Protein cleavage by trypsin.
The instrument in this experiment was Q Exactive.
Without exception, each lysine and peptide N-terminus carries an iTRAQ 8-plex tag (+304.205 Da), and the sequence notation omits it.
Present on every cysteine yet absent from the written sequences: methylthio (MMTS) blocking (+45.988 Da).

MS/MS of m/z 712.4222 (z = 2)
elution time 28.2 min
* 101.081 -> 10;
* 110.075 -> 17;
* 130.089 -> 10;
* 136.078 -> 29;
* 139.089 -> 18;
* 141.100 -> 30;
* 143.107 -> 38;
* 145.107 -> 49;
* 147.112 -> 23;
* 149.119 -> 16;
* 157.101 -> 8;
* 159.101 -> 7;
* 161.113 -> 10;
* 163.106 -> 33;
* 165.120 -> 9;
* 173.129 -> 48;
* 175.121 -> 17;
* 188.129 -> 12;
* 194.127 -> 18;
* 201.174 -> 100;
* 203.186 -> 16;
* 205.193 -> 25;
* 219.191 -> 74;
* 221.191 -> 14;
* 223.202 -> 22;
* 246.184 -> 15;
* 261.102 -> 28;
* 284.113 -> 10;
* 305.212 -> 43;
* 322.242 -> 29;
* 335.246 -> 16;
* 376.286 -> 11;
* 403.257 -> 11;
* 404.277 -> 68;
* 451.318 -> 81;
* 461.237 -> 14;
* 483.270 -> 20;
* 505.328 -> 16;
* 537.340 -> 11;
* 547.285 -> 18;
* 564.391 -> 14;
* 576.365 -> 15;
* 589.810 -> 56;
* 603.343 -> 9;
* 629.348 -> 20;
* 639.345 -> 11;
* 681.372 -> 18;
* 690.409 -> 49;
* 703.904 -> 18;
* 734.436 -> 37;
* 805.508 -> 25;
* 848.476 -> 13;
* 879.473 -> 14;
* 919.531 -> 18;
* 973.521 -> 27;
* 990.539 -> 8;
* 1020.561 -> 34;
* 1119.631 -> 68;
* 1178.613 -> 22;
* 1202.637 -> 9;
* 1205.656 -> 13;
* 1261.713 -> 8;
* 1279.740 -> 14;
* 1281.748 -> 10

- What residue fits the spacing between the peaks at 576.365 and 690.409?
  The interval measures 114.044 and matches asparagine (N), residue mass 114.043.

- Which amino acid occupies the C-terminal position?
  It is lysine (K).

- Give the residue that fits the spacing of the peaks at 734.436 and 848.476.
  The separation is 114.040, consistent with asparagine (N) at residue mass 114.043.

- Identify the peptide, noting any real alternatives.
  VTANPADK (confidence 0.99)

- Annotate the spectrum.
  305.212: intact tag | 376.286: a1 | 404.277: b1 | 451.318: y1 | 505.328: b2 | 576.365: b3 | 690.409: b4 | 703.904: parent-NH3++ | 734.436: y4 | 848.476: y5 | 973.521: b7 | 1020.561: y7

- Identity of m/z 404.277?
  The m/z 404.277 peak is b1, meaning the first residue (V), charge 1+.